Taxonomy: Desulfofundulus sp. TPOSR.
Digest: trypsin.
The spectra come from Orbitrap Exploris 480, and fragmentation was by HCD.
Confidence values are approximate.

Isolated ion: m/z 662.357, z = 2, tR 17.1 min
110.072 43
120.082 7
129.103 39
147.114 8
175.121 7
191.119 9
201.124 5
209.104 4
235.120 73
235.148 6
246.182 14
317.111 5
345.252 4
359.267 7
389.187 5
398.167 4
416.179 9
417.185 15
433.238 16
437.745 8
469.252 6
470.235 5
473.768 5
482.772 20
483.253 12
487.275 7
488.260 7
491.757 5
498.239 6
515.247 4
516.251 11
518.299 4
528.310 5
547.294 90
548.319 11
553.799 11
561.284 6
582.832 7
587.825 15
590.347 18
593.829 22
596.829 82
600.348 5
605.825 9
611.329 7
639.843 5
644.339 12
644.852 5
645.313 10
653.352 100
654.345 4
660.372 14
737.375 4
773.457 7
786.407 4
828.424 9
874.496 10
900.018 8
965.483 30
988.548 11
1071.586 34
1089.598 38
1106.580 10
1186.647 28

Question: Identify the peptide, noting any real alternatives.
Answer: HPTNTLGEVISR
Assignment confidence: very strong, 99%
Alternative assignments: nothing close

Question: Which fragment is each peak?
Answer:
m/z 110.07: imm H
m/z 175.12: y1
m/z 235.12: b2
m/z 593.83: y11 2+
m/z 653.35: parent-H2O 2+
m/z 660.37: y6
m/z 773.46: y7
m/z 988.55: y9
m/z 1071.59: y10-H2O
m/z 1089.60: y10
m/z 1186.65: y11

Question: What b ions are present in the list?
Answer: b2.

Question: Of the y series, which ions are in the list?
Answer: y1, y6, y7, y9, y10 and y11.

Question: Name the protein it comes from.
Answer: 2,3-bisphosphoglycerate-independent phosphoglycerate mutase (gpmI, A0A1M6C4R3, Desulfofundulus thermosubterraneus), residues 312 to 323.

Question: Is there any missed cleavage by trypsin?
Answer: No.